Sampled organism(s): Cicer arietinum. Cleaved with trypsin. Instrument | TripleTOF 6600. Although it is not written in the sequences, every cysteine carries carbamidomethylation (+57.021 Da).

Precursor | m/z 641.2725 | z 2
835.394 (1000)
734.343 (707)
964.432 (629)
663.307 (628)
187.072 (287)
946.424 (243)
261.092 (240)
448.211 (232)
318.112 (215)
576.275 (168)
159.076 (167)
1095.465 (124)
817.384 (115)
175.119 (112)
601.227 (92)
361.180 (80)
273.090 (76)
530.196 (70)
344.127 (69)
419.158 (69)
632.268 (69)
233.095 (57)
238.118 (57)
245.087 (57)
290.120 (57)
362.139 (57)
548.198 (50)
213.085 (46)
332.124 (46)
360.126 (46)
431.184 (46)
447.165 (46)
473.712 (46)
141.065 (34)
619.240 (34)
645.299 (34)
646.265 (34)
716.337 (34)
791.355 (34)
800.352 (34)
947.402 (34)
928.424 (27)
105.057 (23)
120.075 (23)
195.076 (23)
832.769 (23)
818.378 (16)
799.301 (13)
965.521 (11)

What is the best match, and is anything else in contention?
DAMETASQSGER - very high, 99%

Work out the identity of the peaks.
159.076 → a2
175.119 → y1
187.072 → b2
233.095 → internal ME-CO
261.092 → internal ME
290.120 → a3
318.112 → b3
344.127 → internal MET-H2O
361.180 → y3
362.139 → internal MET
431.184 → y4-NH3
448.211 → y4
473.712 → y9-H2O++
530.196 → b5-H2O
548.198 → b5
576.275 → y5
601.227 → b6-H2O
619.240 → b6
632.268 → parent-H2O++
645.299 → y6-H2O
663.307 → y6
716.337 → y7-H2O
734.343 → y7
817.384 → y8-H2O
835.394 → y8
946.424 → y9-H2O
947.402 → y9-NH3
964.432 → y9
1095.465 → y10

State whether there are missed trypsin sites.
Count: 0.

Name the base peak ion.
The peak at m/z 835.394 belongs to y8, i.e. the last 8 residues (TASQSGER), charge 1+.

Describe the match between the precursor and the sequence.
By calculation the m/z is 641.2724, which means an error of +0.1 ppm.

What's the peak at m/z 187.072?
The identity of the m/z 187.072 peak is b2: the first 2 residues (DA), charge 1+.